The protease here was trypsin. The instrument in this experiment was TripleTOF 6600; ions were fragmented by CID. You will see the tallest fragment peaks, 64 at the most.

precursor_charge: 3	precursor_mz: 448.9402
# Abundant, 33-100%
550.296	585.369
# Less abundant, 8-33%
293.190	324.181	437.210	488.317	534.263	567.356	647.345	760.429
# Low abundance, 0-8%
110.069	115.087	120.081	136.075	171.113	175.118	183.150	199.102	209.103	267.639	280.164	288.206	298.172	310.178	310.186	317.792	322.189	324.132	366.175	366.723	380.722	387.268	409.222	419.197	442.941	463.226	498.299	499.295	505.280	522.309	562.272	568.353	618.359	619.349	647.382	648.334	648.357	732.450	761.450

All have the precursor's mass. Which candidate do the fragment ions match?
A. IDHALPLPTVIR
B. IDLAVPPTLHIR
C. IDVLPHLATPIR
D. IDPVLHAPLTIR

Choose A, IDHALPLPTVIR.

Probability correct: 0.99
Matched peaks:
mz,ion
175.118,y1
288.206,y2
387.268,y3
488.317,y4
585.369,y5
293.190,y5(2+)
366.175,b3
437.210,b4
550.296,b5
647.345,b6
324.181,b6(2+)
760.429,b7
380.722,b7(2+)
567.356,y5-H2O
568.353,y5-NH3
419.197,b4-H2O
619.349,a6
442.941,precursor-H2O(3+)
209.103,int(HA)
322.189,int(HAL)
110.069,H immonium